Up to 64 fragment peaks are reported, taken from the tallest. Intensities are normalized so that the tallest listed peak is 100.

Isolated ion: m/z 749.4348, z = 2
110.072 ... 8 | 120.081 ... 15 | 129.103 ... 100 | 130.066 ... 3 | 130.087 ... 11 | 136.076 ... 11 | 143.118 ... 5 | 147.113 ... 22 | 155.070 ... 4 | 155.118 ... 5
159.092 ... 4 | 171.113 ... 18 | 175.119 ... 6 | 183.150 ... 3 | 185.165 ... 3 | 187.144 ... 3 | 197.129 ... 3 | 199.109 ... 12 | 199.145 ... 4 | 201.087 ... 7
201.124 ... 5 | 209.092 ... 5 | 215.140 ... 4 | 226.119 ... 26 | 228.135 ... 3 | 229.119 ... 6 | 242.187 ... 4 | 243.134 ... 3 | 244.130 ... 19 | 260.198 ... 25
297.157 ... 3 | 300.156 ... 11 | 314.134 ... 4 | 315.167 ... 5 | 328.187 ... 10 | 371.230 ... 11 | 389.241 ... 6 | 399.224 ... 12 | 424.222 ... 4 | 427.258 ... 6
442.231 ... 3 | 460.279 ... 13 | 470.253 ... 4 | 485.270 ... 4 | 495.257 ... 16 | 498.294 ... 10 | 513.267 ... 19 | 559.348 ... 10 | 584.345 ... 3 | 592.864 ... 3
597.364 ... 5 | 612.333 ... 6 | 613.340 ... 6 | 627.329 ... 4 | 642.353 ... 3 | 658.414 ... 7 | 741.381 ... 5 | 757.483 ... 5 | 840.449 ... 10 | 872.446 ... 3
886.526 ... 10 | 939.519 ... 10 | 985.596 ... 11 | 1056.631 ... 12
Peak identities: y1 +K (147.113) | y2 +L (260.198) | y3 +E (389.241) | y4 +A (460.279) | y5 +V (559.348) | y6 +V (658.414) | y7 +V (757.483) | y8 +E (886.526) | y9 +V (985.596) | y10 +A (1056.631) | y11 2+ +K (592.864) | b2 +(+27.99)-GI (199.109) | b3 +D (314.134) | b4 +K (442.231) | b5 +A (513.267) | b6 +V (612.333) | b7 +E (741.381) | b8 +V (840.449) | b9 +V (939.519) | y1-H2O (129.103) | y1-NH3 (130.087) | y2-H2O (242.187) | y3-H2O (371.230) | b4-H2O (424.222) | b5-H2O (495.257) | a2 (171.113) | a5 (485.270) | a6 (584.345) | internal VV (199.145) | internal AE (201.087) | internal ID-CO (201.124) | internal EL-CO (215.140) | internal ID (229.119) | internal EL (243.134) | internal DK (244.130) | internal AVE (300.156) | internal DKA (315.167) | internal VEV (328.187) | internal AVEV (399.224) | internal VEVV (427.258)
Top candidate: (+27.99)-GIDKAVEVVVAELK (prob. 85%)
Modifications: formylation on the N-terminus
Elemental formula: C67H116N16O22
Calculated mass: 1496.8450 Da
Error: +6.7 ppm
Intensity explained: 76%
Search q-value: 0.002
Precursor neutral mass: 1496.855 Da
Residues whose order the peaks leave open: G1-I2

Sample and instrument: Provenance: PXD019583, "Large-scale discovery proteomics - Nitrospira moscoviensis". The biological material was derived from Nitrospira moscoviensis. Digestion: trypsin. Data were collected on Q Exactive.